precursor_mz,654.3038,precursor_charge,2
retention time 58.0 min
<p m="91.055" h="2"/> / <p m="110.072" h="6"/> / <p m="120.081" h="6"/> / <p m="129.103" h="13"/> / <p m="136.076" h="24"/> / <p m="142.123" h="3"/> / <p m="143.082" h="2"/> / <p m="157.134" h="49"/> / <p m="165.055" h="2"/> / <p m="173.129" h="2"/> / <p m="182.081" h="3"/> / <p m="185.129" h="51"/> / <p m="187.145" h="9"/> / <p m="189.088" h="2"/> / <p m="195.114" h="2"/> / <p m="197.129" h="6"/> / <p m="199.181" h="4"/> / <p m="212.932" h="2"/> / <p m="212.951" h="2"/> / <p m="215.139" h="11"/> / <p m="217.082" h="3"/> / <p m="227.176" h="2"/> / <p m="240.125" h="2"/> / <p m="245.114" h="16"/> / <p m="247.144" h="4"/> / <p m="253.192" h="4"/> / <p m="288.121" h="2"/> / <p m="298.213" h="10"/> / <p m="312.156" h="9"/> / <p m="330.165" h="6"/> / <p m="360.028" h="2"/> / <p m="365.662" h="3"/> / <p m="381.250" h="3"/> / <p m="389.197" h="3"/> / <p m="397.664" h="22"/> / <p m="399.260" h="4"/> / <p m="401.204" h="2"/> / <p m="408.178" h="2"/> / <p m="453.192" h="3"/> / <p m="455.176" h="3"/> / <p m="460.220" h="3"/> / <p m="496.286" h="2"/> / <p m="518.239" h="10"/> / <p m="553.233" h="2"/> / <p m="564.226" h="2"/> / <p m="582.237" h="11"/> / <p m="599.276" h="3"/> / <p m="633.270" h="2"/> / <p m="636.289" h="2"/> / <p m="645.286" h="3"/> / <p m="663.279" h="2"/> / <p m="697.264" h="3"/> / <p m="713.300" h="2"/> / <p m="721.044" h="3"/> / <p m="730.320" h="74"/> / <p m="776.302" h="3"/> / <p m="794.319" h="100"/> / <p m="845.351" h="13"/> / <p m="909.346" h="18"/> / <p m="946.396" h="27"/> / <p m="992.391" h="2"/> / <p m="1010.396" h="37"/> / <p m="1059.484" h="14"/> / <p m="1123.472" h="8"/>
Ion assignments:
453.192	y3
582.237	y4
697.264	y5
794.319	y6
397.664	y6(2+)
909.346	y7
455.176	y7(2+)
1010.396	y8
1123.472	y9
185.129	b2
298.213	b3
399.260	b4
389.197	y3-CH4SO
518.239	y4-CH4SO
564.226	y4-H2O
633.270	y5-CH4SO
730.320	y6-CH4SO
776.302	y6-H2O
365.662	y6-CH4SO(2+)
845.351	y7-CH4SO
946.396	y8-CH4SO
992.391	y8-H2O
1059.484	y9-CH4SO
553.233	y9-H2O(2+)
381.250	b4-H2O
157.134	a2
187.145	internal-IT-CO
189.088	internal-TD-CO
197.129	internal-IT-H2O
199.181	internal-LI-CO
215.139	internal-IT
217.082	internal-TD
227.176	internal-LI
312.156	internal-ITD-H2O
330.165	internal-ITD
Suggested sequence: ALITDPDEM[Oxidation]RM (likely) / ALITDPDEMRM[Oxidation] (unlikely)
The doubt is over which residue is modified.
Measured neutral mass: 1306.593 Da

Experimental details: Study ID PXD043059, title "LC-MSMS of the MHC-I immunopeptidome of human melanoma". The sample analysed here came from Homo sapiens. Proteolytic digestion was not part of the sample preparation. Spectra from orbitrap.